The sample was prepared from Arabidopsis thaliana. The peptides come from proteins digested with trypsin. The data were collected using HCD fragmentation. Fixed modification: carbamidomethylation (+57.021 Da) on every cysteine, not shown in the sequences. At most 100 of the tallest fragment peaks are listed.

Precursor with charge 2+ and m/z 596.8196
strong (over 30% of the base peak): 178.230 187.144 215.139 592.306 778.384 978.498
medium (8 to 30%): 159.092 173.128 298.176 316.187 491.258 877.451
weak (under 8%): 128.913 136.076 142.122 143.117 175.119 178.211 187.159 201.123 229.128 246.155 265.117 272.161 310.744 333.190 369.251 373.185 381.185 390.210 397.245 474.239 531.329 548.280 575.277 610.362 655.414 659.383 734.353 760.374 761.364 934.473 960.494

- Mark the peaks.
  y1 +R at 175.119, y2 +A at 246.155, y3 +S at 333.190, y4 +G at 390.210, y5 +T at 491.258, y6 +T at 592.306, y7 +W at 778.384, y8 +V at 877.451, y9 +T at 978.498, b2 +TI at 215.139, b3 +T at 316.187, y2-17 at 229.128, y4-17 at 373.185, y6-17 at 575.277, y7-18 at 760.374, y7-17 at 761.364, y7-17(2+) at 381.185, y9-18 at 960.494, b3-18 at 298.176, b4-18 at 397.245, a2 at 187.144, internal TV-28 at 173.128, internal TV at 201.123, W immonium at 159.092

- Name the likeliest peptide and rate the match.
  TITVWTTGSAR
Certainty: firm
Could also be: none

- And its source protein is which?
  Protein HIRA (HIRA, Q9LXN4), residues 315 to 325; it is shared, with other genes numbering 1.